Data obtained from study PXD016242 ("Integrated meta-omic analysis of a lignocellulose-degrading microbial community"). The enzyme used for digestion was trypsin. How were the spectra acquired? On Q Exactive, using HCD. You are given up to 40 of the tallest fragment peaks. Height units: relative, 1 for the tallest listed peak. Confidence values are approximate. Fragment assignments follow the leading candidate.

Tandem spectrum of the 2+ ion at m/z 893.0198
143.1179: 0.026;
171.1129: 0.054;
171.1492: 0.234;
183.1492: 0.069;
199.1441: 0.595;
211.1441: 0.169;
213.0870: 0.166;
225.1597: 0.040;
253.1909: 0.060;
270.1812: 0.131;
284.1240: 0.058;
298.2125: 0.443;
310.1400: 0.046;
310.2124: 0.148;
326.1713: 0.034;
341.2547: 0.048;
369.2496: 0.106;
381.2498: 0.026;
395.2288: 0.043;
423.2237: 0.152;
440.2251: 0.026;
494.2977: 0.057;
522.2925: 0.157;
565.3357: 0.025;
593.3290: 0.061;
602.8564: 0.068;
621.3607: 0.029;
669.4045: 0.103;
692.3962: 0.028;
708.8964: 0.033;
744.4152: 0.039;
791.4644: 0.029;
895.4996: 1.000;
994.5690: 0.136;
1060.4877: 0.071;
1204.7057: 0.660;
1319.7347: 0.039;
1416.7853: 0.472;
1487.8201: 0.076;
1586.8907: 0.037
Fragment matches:
143.1179,internal-VA-CO
171.1129,internal-VA
171.1492,a2
183.1492,internal-PL-CO
199.1441,b2
211.1441,internal-PL
213.0870,internal-PD
270.1812,internal-VVA
284.1240,internal-APD
298.2125,b3
310.1400,internal-PDP
310.2124,internal-PLV
326.1713,internal-DPL
341.2547,a4
369.2496,b4
423.2237,internal-PDPL
440.2251,internal-PEGR
522.2925,internal-PDPLV
593.3290,internal-PLVPEG
602.8564,y11²⁺
669.4045,y6
708.8964,y13²⁺
744.4152,y14²⁺
791.4644,b8
895.4996,y8
994.5690,y9
1204.7057,y11
1319.7347,y12
1416.7853,y13
1487.8201,y14
1586.8907,y15
Suggested sequence: VVVAPDPLVPEGRPNLL
Estimated confidence: 0.99
Runners-up: none found
Mods: none
Formula: C82H137N21O23
Monoisotopic mass: 1784.0196 Da
Precursor mass error: +3.0 ppm
Share of listed intensity explained: 93%
Cleavages seen: 8 of 16
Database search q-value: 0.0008
Peptide ends: one end was not made by the enzyme